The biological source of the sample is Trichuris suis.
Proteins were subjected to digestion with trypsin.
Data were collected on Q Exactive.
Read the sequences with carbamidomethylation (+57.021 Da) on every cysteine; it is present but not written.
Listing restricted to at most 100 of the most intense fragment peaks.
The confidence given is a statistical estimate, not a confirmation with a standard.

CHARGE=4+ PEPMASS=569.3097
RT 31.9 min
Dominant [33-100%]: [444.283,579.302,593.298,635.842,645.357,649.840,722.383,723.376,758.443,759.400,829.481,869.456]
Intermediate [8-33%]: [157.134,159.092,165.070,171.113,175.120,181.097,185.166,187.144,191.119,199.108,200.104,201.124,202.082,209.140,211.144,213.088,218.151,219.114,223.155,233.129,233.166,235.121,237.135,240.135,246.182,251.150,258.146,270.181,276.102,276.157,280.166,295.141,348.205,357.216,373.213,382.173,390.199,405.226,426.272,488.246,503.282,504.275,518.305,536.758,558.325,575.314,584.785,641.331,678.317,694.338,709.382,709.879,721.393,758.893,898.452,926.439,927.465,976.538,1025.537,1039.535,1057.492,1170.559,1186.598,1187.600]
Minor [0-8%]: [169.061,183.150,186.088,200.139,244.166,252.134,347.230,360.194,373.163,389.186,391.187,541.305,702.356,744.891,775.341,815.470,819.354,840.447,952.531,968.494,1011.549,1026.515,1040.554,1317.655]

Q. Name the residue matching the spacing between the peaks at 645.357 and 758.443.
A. The step is 113.086; leucine or isoleucine (L/I) has residue mass 113.084 and matches it.

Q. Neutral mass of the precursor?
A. 2273.210 Da; that is (m/z − 1.00728) times 4.

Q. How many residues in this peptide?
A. The peptide has 20 residues.

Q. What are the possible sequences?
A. KMAQMNDRPIIFALSNPTVK (0.99)

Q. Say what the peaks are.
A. 246.182 y2 | 347.230 y3 | 426.272 y4-H2O | 444.283 y4 | 536.758 b9²⁺ | 558.325 y5 | 584.785 b10-NH3²⁺ | 593.298 b10²⁺ | 641.331 b11-NH3²⁺ | 645.357 y6 | 649.840 b11²⁺ | 723.376 b12²⁺ | 758.443 y7 | 758.893 b13²⁺ | 759.400 b13²⁺+i | 819.354 b7 | 829.481 y8

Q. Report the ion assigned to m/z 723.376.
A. The peak at m/z 723.376 belongs to b12²⁺, i.e. the first 12 residues (KMAQMNDRPIIF), charge 2+.

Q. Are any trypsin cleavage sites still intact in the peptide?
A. 1: after K1.

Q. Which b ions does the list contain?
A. b7, b9, b10, b11, b12 and b13.